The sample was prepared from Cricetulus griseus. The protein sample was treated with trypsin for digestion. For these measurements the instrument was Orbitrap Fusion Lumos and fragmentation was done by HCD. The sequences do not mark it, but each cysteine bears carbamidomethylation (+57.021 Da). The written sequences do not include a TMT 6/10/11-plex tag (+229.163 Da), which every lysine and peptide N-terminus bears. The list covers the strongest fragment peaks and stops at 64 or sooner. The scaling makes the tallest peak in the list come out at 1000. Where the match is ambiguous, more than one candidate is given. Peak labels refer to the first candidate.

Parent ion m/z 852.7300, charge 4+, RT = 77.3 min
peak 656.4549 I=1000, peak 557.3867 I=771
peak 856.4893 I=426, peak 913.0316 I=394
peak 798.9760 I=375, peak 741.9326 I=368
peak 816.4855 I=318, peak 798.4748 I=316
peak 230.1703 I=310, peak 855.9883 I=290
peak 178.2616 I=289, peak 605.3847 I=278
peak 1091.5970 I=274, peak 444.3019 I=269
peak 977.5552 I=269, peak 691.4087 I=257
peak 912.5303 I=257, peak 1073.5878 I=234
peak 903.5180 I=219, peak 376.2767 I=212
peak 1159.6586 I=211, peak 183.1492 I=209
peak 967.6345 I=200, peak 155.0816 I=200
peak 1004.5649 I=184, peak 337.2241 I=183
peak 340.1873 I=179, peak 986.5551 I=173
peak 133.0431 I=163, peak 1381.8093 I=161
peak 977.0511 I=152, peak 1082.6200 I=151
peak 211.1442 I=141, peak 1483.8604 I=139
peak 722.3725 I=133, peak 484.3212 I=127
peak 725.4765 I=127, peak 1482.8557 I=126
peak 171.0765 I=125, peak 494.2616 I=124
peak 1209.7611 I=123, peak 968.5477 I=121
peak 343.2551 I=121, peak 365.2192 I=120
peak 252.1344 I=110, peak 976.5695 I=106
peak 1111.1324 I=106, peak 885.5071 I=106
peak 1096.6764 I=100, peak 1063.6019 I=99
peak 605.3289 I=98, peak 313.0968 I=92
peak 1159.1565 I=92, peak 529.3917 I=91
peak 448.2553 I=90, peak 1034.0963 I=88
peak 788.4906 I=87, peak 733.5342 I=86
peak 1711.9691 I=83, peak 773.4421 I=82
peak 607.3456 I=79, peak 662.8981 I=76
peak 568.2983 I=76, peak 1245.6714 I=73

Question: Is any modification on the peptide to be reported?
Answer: No, none to report.

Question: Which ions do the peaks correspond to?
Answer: 376.28: y1 +K; 733.53: y2 +K; 967.63: y4 +SF; 484.32: y4^2+; 1096.68: y5 +E; 1209.76: y6 +L; 605.38: y6^2+; 662.90: y7^2+ +D; 1381.81: y8 +G; 691.41: y8^2+; 1482.86: y9 +T; 741.93: y9^2+; 798.47: y10^2+ +L; 855.99: y11^2+ +D; 912.53: y12^2+ +L; 977.05: y13^2+ +E; 1159.16: y17^2+; 343.26: b1 +L; 444.30: b2 +T; 557.39: b3 +L; 656.45: b4 +V; 816.49: b5 +C; 903.52: b6 +S; 1004.56: b7 +T; 1091.60: b8 +S; 1245.67: b10 +PG; 885.51: b6-H2O; 986.56: b7-H2O; 1073.59: b8-H2O; 529.39: a3; 788.49: a5; 976.57: a7; 1063.60: a8; 155.08: int PG; 183.15: int PL-CO; 211.14: int PL; 252.13: int PGP; 340.19: int PLE; 365.22: int PGPL; 494.26: int PGPLE; 568.30: int PLELD; 607.35: int PGPLEL; 133.04: Imm-C(cam); 230.17: whole tag; 798.98: y10^2+ iso1; 856.49: y11^2+ iso1; 913.03: y12^2+ iso1; 977.56: y13^2+ iso1; 1159.66: y17^2+ iso1; 1483.86: y9 iso1

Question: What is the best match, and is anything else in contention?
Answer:
1. LTLVCSTSPGPLELDLTGDLESFKK (confidence 99%)

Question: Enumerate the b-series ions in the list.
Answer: b1, b2, b3, b4, b5, b6, b7, b8 and b10.

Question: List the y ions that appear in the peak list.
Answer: y1, y2, y4, y5, y6, y7, y8, y9, y10, y11, y12, y13 and y17.

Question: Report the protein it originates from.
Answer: Rho GDP-dissociation inhibitor 1 (Arhgdia, G3GXB0), residues 75 to 99.